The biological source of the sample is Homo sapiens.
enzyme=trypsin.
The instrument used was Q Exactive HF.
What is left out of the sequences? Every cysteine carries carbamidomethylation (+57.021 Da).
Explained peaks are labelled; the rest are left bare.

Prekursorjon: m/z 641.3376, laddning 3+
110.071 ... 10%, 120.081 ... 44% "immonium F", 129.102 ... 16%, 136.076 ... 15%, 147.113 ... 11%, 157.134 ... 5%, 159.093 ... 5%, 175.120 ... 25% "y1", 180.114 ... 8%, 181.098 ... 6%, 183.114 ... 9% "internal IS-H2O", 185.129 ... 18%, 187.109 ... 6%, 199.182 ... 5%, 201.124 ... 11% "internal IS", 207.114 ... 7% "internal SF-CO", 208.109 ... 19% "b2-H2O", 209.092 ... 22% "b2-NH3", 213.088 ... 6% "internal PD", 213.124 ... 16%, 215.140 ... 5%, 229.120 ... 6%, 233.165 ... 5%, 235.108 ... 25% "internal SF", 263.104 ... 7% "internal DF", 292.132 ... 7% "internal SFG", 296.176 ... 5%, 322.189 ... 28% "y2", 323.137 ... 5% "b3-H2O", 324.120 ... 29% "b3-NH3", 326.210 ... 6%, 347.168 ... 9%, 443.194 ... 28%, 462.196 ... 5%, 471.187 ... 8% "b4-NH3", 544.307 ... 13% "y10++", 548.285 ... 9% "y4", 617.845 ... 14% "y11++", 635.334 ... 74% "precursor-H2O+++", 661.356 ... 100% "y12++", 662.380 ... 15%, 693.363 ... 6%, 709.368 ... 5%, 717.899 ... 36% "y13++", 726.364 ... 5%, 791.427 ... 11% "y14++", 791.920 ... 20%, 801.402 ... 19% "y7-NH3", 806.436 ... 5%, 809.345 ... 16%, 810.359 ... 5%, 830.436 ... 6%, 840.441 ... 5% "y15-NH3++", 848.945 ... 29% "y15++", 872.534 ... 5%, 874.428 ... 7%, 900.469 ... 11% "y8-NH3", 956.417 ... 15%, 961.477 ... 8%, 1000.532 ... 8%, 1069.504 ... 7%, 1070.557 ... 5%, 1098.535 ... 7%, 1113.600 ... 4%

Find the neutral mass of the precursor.
With 1.00728 as the proton mass, (m/z − 1.00728) × 3 = 1920.991 Da.

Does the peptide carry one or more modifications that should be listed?
No, none.

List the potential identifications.
QPDFISFGLVGGRPEFR (99%)

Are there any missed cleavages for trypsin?
It has none.

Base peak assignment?
The annotation at m/z 661.356 is y12++, which stands for the last 12 residues (SFGLVGGRPEFR), charge 2+.

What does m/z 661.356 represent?
Ion y12++ is the peak at m/z 661.356: the last 12 residues (SFGLVGGRPEFR), charge 2+.